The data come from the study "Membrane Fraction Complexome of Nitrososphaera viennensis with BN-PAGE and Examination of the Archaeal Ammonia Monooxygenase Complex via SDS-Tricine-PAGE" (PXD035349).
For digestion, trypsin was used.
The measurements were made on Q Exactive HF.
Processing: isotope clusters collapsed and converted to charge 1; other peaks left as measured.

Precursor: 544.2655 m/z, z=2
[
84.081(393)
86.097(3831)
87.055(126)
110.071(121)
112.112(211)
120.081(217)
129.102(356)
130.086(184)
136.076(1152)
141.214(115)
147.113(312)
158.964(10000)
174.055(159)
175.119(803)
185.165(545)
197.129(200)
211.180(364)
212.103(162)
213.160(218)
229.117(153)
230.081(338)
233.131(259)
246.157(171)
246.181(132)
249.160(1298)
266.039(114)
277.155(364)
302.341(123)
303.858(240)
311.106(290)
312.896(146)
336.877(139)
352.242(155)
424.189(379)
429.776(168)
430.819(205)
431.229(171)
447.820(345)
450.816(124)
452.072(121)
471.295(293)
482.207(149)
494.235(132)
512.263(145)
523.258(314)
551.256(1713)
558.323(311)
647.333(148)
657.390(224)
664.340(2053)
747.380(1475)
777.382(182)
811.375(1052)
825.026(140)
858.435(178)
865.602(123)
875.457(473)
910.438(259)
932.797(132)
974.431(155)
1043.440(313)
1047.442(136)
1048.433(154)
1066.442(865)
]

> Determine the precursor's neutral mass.
Take the m/z, subtract 1.00728, multiply what remains by 2, and you get 1086.516 Da.

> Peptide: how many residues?
Residue count: 9.

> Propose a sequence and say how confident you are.
IYM(ox)IGGFDR
P(correct): 0.99

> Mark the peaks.
- y1, 175.119
- y4, 494.235
- y5, 551.256
- y6, 664.340
- y7, 811.375
- y8, 974.431
- b2, 277.155
- b3, 424.189
- y7-CH4SO, 747.380
- y8-CH4SO, 910.438
- a2, 249.160
- prec-CH4SO 2+, 512.263
- immonium L/I, 86.097
- immonium F, 120.081
- immonium Y, 136.076

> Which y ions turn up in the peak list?
y1, y4, y5, y6, y7 and y8.

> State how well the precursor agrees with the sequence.
theoretical_mz=544.2657; error=-0.3 ppm.

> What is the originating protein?
Kelch repeat-containing protein (NVIE_021080, A0A060HMI9), residues 75 to 83.